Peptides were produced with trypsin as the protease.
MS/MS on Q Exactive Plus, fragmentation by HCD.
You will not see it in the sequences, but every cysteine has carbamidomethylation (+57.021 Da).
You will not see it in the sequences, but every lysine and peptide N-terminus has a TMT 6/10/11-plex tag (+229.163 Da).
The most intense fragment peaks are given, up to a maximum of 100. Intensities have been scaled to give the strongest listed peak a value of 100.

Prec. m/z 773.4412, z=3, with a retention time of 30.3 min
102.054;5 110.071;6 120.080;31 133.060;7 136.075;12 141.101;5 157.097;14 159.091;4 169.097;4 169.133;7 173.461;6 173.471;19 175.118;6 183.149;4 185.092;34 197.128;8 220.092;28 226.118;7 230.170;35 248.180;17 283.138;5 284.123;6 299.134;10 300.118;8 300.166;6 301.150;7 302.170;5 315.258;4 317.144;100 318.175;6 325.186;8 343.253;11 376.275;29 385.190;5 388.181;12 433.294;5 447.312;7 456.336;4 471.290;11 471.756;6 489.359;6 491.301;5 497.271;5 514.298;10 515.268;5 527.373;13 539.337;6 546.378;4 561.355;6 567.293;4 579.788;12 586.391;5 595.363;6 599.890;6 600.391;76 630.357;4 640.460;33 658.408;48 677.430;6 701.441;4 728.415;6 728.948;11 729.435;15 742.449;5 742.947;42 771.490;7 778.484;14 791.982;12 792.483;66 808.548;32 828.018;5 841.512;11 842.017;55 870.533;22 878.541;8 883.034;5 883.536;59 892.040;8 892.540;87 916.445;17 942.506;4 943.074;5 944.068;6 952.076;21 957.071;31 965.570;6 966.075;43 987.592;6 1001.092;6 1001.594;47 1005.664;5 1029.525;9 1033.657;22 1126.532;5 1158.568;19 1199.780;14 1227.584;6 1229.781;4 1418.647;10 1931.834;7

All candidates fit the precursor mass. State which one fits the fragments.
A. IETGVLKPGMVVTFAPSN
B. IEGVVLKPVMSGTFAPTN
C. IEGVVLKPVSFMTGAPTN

A. Count of matched b and y ions: 15 for A, 2 for B and 2 for C.

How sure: confident, 99%
Fragment annotation: 102.054 [E immonium], 120.080 [F immonium], 133.060 [y1], 141.101 [AP-CO internal], 157.097 [GV internal], 169.097 [AP internal], 185.092 [PS internal], 220.092 [y2], 230.170 [intact tag], 299.134 [y3-H2O], 300.118 [y3-NH3], 315.258 [a1], 317.144 [y3], 343.253 [b1], 385.190 [PGMV internal], 388.181 [y4], 600.391 [b7++], 677.430 [b9++], 701.441 [a5], 729.435 [b5], 742.947 [b10++], 792.483 [b11++], 842.017 [b12++], 883.536 [b13-H2O++], 892.540 [b13++], 957.071 [b14-H2O++], 966.075 [b14++], 1001.594 [b15++], 1199.780 [b7]